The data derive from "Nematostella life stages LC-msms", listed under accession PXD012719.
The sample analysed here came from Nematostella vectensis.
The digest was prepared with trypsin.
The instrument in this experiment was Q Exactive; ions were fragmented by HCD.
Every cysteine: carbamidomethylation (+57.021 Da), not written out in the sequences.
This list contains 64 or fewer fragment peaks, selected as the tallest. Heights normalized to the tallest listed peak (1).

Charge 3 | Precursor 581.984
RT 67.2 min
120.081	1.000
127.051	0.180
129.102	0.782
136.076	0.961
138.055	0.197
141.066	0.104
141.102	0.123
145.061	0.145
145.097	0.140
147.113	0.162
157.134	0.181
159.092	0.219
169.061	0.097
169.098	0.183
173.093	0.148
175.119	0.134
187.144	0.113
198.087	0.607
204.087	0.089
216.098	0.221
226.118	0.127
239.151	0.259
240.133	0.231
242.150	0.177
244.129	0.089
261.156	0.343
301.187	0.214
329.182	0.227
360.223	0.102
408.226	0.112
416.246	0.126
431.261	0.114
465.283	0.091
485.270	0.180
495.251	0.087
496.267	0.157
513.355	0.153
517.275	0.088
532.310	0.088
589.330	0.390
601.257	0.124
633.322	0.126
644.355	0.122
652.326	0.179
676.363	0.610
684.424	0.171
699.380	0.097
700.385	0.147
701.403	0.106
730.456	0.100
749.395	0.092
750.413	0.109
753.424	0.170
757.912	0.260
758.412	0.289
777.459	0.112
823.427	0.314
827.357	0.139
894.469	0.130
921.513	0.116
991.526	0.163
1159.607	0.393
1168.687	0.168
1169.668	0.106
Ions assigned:
mz,ion
120.081,imm(F)
129.102,y1-H2O+
141.102,int. PA-CO
145.061,b1+
145.097,int. TA-CO
147.113,y1+
169.098,int. PA
173.093,int. TA
198.087,b2-H2O+
216.098,b2+
240.133,int. APA
242.150,int. IQ
244.129,y2-NH3+
261.156,y2+
301.187,a3+
329.182,b3+
360.223,y3+
431.261,y4+
496.267,y10++
532.310,y5+
589.330,y6+
644.355,y13++
676.363,y7+
699.380,y14-H2O++
753.424,b7+
823.427,y8+
894.469,y9+
921.513,b9+
991.526,y10+
1159.607,y12+
Peptide: [+43.0058]-TAIQKPAPAFSGTAVNK [90%]
Chemical formula: C77H126N22O24
Calculated monoisotopic mass: 1742.9315 Da
Explained intensity: 58%
Bonds covered: 15 of 16
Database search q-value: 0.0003
Source protein: thioredoxin-dependent peroxiredoxin (NEMVEDRAFT_v1g198315, A7RK73)
Species: Nematostella vectensis
Measured neutral mass: 1742.930 Da